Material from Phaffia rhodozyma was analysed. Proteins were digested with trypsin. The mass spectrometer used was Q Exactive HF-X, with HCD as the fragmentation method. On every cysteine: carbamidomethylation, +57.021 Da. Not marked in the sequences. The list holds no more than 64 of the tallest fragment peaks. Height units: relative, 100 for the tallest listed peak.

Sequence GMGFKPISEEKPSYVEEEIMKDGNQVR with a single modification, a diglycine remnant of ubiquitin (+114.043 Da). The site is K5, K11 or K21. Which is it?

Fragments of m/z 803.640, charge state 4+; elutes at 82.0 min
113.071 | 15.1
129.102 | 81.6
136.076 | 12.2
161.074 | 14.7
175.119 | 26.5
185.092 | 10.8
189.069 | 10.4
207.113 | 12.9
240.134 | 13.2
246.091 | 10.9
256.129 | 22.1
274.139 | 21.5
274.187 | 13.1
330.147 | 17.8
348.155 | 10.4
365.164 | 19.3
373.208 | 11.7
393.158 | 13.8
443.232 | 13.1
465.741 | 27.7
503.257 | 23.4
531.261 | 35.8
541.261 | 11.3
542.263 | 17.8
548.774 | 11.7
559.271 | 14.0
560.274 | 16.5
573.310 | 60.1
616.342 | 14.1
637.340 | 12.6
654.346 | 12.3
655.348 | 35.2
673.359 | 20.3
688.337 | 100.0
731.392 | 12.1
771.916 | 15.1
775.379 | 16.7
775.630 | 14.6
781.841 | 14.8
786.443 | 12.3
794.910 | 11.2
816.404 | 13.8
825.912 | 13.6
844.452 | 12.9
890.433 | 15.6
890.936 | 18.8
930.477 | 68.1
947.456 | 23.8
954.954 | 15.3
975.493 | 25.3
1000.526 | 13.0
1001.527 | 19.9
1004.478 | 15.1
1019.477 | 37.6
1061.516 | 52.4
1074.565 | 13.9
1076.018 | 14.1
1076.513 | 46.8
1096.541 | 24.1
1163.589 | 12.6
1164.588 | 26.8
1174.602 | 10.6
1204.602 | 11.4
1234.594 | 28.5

K21 is the site: GMGFKPISEEKPSYVEEEIMK[GG]DGNQVR. With the modification on K21 there is a fit to y7+ at 930.477, b18++ at 1019.477 and y8+ at 1061.516; with it on K11 there is not. The fragment evidence, y7++ at 465.741, y7+ at 930.477 and b18++ at 1019.477, agrees with K21 but not with K5.

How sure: 99%
Assignments: 175.119 -> y1+, 274.187 -> y2+, 573.310 -> y5+, 688.337 -> y6+, 930.477 -> y7+, 465.741 -> y7++, 1061.516 -> y8+, 531.261 -> y8++, 1174.602 -> y9+, 1004.478 -> y16++, 189.069 -> b2+, 246.091 -> b3+, 393.158 -> b4+, 731.392 -> b7+, 947.456 -> b9+, 1076.513 -> b10+, 1204.602 -> b11+, 825.912 -> b15++, 890.433 -> b16++, 954.954 -> b17++, 1019.477 -> b18++, 1076.018 -> b19++, 161.074 -> a2+, 365.164 -> a4+, 185.092 -> int. PS, 348.155 -> int. PSY, 136.076 -> Imm-Y, 890.936 -> b16++ M+1
Likely also present: TPMLYALATCHSLK (2+), giving 330.147 -> b3+, 443.232 -> b4+, 816.404 -> y7+, 1000.526 -> y9+, 1163.589 -> y10+